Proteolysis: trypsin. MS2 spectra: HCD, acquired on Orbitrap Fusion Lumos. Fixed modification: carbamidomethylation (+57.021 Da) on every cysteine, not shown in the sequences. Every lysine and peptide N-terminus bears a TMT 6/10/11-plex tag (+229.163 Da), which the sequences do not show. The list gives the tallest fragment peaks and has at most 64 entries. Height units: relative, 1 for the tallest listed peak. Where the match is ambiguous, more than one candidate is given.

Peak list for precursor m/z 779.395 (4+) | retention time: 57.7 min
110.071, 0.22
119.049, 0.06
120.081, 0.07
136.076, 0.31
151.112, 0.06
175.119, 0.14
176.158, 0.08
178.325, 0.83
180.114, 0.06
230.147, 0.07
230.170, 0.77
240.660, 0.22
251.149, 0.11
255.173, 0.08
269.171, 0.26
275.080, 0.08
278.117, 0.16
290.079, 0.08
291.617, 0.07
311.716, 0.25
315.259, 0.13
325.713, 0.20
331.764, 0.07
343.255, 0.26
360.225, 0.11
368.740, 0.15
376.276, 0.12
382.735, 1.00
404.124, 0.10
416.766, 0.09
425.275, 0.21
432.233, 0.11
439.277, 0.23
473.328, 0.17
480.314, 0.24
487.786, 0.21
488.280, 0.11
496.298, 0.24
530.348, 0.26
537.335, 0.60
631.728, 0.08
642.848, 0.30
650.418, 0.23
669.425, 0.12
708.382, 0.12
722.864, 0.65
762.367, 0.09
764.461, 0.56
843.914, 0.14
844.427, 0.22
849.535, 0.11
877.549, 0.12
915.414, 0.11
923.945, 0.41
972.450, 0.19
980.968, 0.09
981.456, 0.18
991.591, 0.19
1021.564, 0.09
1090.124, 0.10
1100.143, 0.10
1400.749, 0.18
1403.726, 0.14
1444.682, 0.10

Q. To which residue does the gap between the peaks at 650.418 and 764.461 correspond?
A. Taking the difference yields 114.043, in agreement with asparagine (N), residue mass 114.043.

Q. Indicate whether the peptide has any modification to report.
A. The answer is no.

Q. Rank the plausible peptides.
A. LHGLNINYNCEICGNYTYRGPK - 0.99

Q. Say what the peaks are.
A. 376.276 = y1 | 473.328 = y2 | 530.348 = y3 | 642.848 = y9²⁺ | 722.864 = y10²⁺ | 923.945 = y13²⁺ | 980.968 = y14²⁺ | 343.255 = b1 | 480.314 = b2 | 240.660 = b2²⁺ | 537.335 = b3 | 269.171 = b3²⁺ | 650.418 = b4 | 325.713 = b4²⁺ | 764.461 = b5 | 382.735 = b5²⁺ | 877.549 = b6 | 439.277 = b6²⁺ | 991.591 = b7 | 496.298 = b7²⁺ | 669.425 = y4-NH3 | 972.450 = y14-NH3²⁺ | 487.786 = b7-NH3²⁺ | 315.259 = a1 | 275.080 = int(NC) | 290.079 = int(CE) | 404.124 = int(NCE) | 110.071 = imm(H) | 136.076 = imm(Y) | 230.170 = tag ion

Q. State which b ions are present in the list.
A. b1, b2, b3, b4, b5, b6 and b7.

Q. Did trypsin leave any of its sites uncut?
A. Uncut after R19; total 1.